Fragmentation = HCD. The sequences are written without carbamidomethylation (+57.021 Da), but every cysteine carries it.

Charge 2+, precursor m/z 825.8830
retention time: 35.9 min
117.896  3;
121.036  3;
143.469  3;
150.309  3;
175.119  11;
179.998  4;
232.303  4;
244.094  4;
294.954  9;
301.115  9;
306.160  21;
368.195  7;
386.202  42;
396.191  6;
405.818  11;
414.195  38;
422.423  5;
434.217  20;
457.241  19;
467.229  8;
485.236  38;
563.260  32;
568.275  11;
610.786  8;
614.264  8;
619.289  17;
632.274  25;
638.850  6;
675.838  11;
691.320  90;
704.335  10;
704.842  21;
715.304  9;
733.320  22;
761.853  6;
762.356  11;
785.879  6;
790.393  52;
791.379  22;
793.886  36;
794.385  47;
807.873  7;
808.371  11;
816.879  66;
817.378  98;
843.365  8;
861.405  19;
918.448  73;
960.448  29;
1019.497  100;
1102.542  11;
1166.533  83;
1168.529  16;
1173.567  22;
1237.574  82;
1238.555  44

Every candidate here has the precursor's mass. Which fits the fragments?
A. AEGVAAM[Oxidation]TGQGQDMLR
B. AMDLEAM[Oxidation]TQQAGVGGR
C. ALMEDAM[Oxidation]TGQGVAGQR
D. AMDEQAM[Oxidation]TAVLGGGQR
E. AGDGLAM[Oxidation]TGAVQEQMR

Final answer: E, AGDGLAM[Oxidation]TGAVQEQMR.

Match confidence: near certain, 99%
Annotated peaks:
y1: 175.119
y2: 306.160
y3: 434.217
y4: 563.260
y5: 691.320
y6: 790.393
y8: 918.448
y9: 1019.497
y10: 1166.533
y11: 1237.574
y11++: 619.289
y12++: 675.838
y13++: 704.335
y14++: 761.853
b3: 244.094
b4: 301.115
b5: 414.195
b6: 485.236
b7: 632.274
b8: 733.320
b11: 960.448
y11-CH4SO: 1173.567
b5-H2O: 396.191
b6-H2O: 467.229
b7-CH4SO: 568.275
b7-H2O: 614.264
b8-H2O: 715.304
b10-H2O: 843.365
a5: 386.202
a6: 457.241
prec-CH4SO++: 793.886
prec-H2O++: 816.879
prec-NH3++: 817.378
y14++ isotope: 762.356
prec-CH4SO++ isotope: 794.385